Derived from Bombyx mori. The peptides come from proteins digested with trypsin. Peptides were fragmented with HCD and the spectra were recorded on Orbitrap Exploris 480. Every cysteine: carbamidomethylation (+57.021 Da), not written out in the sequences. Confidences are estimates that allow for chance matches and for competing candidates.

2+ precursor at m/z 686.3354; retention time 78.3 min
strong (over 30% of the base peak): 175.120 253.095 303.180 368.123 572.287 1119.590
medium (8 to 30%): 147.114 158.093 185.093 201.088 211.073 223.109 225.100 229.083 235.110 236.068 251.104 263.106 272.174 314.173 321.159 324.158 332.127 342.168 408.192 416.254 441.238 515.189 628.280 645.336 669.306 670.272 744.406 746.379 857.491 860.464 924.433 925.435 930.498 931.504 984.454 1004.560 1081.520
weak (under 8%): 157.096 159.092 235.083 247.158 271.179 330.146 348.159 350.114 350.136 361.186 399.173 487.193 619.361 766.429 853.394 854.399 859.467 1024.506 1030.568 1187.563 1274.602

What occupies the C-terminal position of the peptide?
That is arginine (R).

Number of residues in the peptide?
The peptide is 11 residues long.

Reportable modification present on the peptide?
No modification to report.

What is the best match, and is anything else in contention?
DHDFIVNLDQR
Posterior probability: 90%

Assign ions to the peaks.
y1 = 175.120; y2 = 303.180; y5 = 645.336; y6 = 744.406; y7 = 857.491; y8 = 1004.560; y9 = 1119.590; b2 = 253.095; b3 = 368.123; b4 = 515.189; b5 = 628.280; y1-NH3 = 158.093; b2-H2O = 235.083; b3-H2O = 350.114; a2 = 225.100; int. DF-CO = 235.110; int. DF = 263.106